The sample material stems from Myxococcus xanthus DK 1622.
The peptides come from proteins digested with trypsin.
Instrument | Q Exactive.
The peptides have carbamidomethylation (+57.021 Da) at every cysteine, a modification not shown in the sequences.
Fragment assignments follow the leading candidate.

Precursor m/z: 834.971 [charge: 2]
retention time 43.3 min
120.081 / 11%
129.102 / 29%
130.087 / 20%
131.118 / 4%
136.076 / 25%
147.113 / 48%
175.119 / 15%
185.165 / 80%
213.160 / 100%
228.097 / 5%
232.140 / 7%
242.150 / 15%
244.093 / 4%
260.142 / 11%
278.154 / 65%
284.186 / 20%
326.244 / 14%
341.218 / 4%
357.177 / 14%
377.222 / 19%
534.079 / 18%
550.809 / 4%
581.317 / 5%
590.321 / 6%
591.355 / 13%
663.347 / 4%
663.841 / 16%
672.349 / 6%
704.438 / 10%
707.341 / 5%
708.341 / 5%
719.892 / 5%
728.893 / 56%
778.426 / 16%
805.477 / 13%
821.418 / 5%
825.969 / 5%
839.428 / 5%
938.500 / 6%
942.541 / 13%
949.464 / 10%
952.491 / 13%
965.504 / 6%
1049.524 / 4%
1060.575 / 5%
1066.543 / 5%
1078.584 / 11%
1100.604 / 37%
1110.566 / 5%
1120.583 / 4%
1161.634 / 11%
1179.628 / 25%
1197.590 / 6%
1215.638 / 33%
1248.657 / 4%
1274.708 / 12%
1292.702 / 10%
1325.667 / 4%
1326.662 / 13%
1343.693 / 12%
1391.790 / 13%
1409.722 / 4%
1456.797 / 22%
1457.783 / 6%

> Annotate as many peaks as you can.
147.113 y1 +K, 278.154 y2 +M, 377.222 y3 +V, 591.355 y5 +TL, 704.438 y6 +I, 805.477 y7 +T, 942.541 y8 +H, 1100.604 y10 +GT, 550.809 y10^2, 1215.638 y11 +D, 1343.693 y12 +Q, 672.349 y12^2, 1456.797 y13 +L, 728.893 y13^2, 778.426 y14^2 +V, 213.160 b2 +IV, 326.244 b3 +L, 965.504 b9, 1078.584 b10 +I, 1179.628 b11 +T, 590.321 b11^2, 1292.702 b12 +L, 1391.790 b13 +V, 129.102 y1-H2O, 130.087 y1-NH3, 260.142 y2-H2O, 1326.662 y12-NH3, 663.347 y12-H2O^2, 663.841 y12-NH3^2, 719.892 y13-H2O^2, 1060.575 b10-H2O, 1161.634 b11-H2O, 581.317 b11-H2O^2, 1274.708 b12-H2O, 185.165 a2, 825.969 p-H2O^2, 242.150 internal LQ, 244.093 internal QD, 341.218 internal VLQ, 357.177 internal LQD

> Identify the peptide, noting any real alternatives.
#1 IVLQDGTHTITLVMK	very strong, 99%

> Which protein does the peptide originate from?
Lipoprotein (MXAN_1063, Q1DDE9), residues 144 to 158.